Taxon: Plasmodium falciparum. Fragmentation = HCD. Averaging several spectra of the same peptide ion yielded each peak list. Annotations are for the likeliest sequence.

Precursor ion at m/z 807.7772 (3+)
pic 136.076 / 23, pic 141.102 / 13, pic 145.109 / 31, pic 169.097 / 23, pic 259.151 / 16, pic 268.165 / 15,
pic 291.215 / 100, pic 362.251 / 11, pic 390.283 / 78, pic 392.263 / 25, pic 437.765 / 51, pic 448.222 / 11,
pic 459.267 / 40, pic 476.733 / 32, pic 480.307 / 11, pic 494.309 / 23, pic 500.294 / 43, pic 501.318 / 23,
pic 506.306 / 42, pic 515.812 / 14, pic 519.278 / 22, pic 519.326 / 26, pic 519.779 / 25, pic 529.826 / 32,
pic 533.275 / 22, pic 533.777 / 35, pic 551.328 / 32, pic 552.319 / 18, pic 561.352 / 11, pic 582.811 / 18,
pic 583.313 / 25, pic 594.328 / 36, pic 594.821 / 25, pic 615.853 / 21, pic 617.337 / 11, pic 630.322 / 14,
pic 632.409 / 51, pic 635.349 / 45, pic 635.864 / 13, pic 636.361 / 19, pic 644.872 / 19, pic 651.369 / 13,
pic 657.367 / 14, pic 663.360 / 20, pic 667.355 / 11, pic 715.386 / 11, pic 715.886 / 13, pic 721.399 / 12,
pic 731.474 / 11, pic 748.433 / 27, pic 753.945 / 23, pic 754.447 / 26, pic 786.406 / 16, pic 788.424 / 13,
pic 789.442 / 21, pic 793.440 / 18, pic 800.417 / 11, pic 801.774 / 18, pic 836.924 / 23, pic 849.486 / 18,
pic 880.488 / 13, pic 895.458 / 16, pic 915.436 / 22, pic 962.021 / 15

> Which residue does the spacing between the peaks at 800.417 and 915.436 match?
Peak-to-peak difference 115.019; matches aspartate (D), residue mass 115.027.

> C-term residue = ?
K (lysine).

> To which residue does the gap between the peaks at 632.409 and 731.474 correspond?
That is a gap of 99.065, so it matches valine (V) (residue mass 99.068).

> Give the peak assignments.
291.215 = y1 +K(itraq4), 390.283 = y2 +V, 519.326 = y3 +E, 632.409 = y4 +L, 731.474 = y5 +V, 753.945 = y10^2, 259.151 = b1 +(itraq4)-N, 500.294 = b3 +IQ, 663.360 = b4 +Y, 800.417 = b5 +H, 915.436 = b6 +D, 594.328 = b7^2 +K(itraq4), 715.386 = b9^2 +LE, 895.458 = b12^2 +C(cam)TV, 501.318 = y3-H2O, 786.406 = b10-H2O^2, 836.924 = b11-H2O^2, 801.774 = precursor-H2O^3, 136.076 = immonium Y, 145.109 = intact tag, 594.821 = b7^2 iso1, 715.886 = b9^2 iso1, 754.447 = y10^2 iso1

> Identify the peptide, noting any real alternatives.
1. (itraq4)-NIQYHDK(itraq4)LEC(cam)TVLEVK(itraq4) | confident

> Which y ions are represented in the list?
y1, y2, y3, y4, y5 and y10.

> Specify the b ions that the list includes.
b1, b3, b4, b5, b6, b7, b9 and b12.

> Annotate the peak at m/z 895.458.
m/z 895.458 represents b12^2, namely the first 12 residues (NIQYHDKLECTV), charge 2+.